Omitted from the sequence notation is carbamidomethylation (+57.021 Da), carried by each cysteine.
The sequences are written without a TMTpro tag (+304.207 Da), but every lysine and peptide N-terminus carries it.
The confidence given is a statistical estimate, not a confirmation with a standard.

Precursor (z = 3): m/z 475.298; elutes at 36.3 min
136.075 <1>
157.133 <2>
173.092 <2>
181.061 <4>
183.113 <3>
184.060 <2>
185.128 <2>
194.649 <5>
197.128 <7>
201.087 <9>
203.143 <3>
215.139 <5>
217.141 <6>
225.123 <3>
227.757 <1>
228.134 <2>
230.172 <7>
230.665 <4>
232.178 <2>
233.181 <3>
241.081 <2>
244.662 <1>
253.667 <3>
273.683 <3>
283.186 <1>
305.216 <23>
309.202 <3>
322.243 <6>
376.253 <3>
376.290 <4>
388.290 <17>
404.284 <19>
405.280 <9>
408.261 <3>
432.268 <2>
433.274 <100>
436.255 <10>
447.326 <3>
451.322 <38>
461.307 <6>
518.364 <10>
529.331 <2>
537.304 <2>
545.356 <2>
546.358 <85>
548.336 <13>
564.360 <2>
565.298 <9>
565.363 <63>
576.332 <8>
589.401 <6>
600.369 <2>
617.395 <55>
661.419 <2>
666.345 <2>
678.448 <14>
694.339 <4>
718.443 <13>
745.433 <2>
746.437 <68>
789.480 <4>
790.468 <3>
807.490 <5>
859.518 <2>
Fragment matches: 451.32 [y1] | 565.36 [y2] | 283.19 [y2^2] | 678.45 [y3] | 807.49 [y4] | 433.27 [b1] | 546.36 [b2] | 617.40 [b3] | 746.44 [b4] | 859.52 [b5] | 548.34 [y2-17] | 661.42 [y3-17] | 789.48 [y4-18] | 790.47 [y4-17] | 529.33 [b2-17] | 600.37 [b3-17] | 405.28 [a1] | 518.36 [a2] | 589.40 [a3] | 718.44 [a4] | 157.13 [int LA-28] | 173.09 [int AE-28] | 185.13 [int LA] | 201.09 [int AE] | 228.13 [int LN] | 305.22 [cleaved tag]
Peptide candidates:
1) QLAELNK 0.99
Chemical formula: C51[13C]14H112N12[15N]4O18
Calculated mass: 1422.8692 Da
Bonds covered: 6 of 6
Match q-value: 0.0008
From protein: Ubiquitin-conjugating enzyme E2 G1 (UBE2G1, P62253)
Location: 13-19
Precursor neutral mass: 1422.872 Da

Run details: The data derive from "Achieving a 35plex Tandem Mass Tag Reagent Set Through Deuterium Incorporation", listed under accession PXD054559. Biological source: Homo sapiens. The sample: material: cells. The proteins were cleaved with trypsin. Dissociation method: HCD.